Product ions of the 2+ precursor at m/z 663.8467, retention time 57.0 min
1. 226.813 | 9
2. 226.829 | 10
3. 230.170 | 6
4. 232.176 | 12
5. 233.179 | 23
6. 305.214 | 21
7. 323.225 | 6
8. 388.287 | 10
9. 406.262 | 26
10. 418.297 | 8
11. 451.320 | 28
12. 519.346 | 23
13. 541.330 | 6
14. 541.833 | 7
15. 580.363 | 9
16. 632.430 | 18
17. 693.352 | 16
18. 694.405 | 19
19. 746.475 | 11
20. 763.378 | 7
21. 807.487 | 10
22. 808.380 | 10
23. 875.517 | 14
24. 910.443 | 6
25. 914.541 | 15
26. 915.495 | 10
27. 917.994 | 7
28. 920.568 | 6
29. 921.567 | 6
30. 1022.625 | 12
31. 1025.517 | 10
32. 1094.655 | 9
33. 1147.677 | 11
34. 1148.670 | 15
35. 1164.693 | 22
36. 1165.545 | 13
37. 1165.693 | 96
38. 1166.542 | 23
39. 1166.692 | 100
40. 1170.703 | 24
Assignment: [TMTpro]-VDDEFIER 90%
Modified residues: a TMTpro tag on the N-terminus; Elemental formula: C52[13C]7H92N12[15N]2O20; Bonds covered: 4 of 7
Peaks accounted for: intact tag = 305.214; y5 = 693.352; b4 = 763.378; y6 = 808.380; b5 = 910.443

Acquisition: Cleavage enzyme: trypsin. Run on Orbitrap Fusion Lumos.